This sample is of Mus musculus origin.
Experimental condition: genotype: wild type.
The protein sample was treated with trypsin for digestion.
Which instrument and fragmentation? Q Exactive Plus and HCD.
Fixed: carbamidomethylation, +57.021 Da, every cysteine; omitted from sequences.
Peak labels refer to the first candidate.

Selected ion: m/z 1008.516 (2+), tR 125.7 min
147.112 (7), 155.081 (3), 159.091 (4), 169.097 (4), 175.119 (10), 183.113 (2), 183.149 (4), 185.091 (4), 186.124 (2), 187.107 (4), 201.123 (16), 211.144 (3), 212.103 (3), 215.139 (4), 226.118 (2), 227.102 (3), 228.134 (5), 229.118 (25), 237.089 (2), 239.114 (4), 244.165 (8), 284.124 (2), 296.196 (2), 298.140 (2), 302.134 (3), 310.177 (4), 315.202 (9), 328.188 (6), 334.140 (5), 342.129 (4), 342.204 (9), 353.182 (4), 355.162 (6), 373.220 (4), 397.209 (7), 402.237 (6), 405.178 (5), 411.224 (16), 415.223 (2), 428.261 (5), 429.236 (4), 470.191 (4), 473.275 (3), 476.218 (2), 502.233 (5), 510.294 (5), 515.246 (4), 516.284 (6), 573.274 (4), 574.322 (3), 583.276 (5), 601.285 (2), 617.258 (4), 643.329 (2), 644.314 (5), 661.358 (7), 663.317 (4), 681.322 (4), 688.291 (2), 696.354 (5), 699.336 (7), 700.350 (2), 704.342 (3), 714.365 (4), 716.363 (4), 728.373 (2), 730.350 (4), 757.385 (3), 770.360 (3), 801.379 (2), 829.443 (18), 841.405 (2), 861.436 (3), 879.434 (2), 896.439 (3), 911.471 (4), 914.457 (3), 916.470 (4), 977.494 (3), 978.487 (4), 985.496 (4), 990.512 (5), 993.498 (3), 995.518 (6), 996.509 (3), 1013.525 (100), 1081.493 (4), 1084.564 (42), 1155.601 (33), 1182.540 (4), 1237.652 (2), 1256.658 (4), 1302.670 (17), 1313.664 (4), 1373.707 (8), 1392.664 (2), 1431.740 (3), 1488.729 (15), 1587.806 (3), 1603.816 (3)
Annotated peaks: 147.112 y1 | 315.202 y3 | 402.237 y4 | 473.275 y5 | 574.322 y6 | 661.358 y7 | 829.443 y9 | 916.470 y10 | 1013.525 y11 | 1084.564 y12 | 1155.601 y13 | 1302.670 y14 | 1373.707 y15 | 1488.729 y16 | 1587.806 y17 | 229.118 b2 | 342.204 b3 | 429.236 b4 | 643.329 b6 | 714.365 b7 | 861.436 b8 | 995.518 y11-H2O | 996.509 y11-NH3 | 411.224 b4-H2O | 510.294 b5-H2O | 696.354 b7-H2O | 914.457 b9-H2O | 985.496 b10-H2O | 201.123 a2 | 169.097 int(AP) | 185.091 int(PS) | 187.107 int(SV) | 284.124 int(SVD-H2O) | 302.134 int(SVD) | 334.140 int(DAF) | 353.182 int(APSP) | 405.178 int(DAFA) | 515.246 int(PASTAS)
Candidate: DLLSVDAFAAPSPASTASPAK (prob. 99%)
Modified residues: none
Formula: C89H142N22O31
Calculated mass: 2015.0211 Da
Share of listed intensity explained: 65%
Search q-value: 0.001
Protein's organism: Mus musculus
Observed mass: 2015.017 Da
Order not shown by the fragments: D1-L2, P13-A14, P19-A20